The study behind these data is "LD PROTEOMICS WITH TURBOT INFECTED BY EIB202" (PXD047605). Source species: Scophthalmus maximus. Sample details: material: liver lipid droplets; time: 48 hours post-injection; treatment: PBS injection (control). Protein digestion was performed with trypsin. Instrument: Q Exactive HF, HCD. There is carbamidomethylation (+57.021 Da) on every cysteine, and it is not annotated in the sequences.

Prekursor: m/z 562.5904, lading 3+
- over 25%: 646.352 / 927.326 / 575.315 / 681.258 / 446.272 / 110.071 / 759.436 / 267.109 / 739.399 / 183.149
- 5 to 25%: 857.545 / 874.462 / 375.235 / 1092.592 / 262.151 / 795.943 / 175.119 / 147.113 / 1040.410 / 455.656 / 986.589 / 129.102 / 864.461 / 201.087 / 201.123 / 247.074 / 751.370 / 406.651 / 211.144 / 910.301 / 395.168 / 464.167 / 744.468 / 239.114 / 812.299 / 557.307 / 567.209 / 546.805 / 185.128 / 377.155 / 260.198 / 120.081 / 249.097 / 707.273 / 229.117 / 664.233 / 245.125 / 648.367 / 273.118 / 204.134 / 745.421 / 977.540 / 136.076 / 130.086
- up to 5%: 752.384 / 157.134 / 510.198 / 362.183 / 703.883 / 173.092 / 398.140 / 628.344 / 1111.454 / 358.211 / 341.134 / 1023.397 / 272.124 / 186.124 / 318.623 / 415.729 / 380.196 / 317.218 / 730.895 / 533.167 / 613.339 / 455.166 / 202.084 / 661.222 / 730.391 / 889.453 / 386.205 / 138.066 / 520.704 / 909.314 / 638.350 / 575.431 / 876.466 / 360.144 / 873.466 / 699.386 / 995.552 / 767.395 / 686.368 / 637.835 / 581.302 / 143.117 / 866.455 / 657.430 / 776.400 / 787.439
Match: HEQN(deam)GNMDLAEALSR, 0.98
Modified residues: deamidation on N4
Theoretical neutral mass: 1684.7475 Da
Mass error: +1.1 ppm
Matched intensity: 68%
Backbone bonds with an ion: 12 of 14
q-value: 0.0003
Organism: Scophthalmus maximus
Observed mass: 1684.749 Da
Identified fragments:
| m/z | ion |
|---|---|
| 175.119 | y1+ |
| 262.151 | y2+ |
| 375.235 | y3+ |
| 446.272 | y4+ |
| 575.315 | y5+ |
| 646.352 | y6+ |
| 759.436 | y7+ |
| 874.462 | y8+ |
| 267.109 | b2+ |
| 395.168 | b3+ |
| 510.198 | b4+ |
| 681.258 | b6+ |
| 341.134 | b6++ |
| 812.299 | b7+ |
| 406.651 | b7++ |
| 927.326 | b8+ |
| 464.167 | b8++ |
| 1040.410 | b9+ |
| 520.704 | b9++ |
| 1111.454 | b10+ |
| 245.125 | y2-NH3+ |
| 358.211 | y3-NH3+ |
| 557.307 | y5-H2O+ |
| 628.344 | y6-H2O+ |
| 249.097 | b2-H2O+ |
| 377.155 | b3-H2O+ |
| 664.233 | b6-NH3+ |
| 398.140 | b7-NH3++ |
| 909.314 | b8-H2O+ |
| 910.301 | b8-NH3+ |
| 455.166 | b8-H2O++ |
| 455.656 | b8-NH3++ |
| 239.114 | a2+ |
| 157.134 | int LA-CO |
| 173.092 | int AE-CO |
| 185.128 | int LA |
| 201.087 | int AE |
| 201.123 | int LS |
| 229.117 | int DL |
| 247.074 | int MD |
| 272.124 | int AEA |
| 110.071 | Imm-H |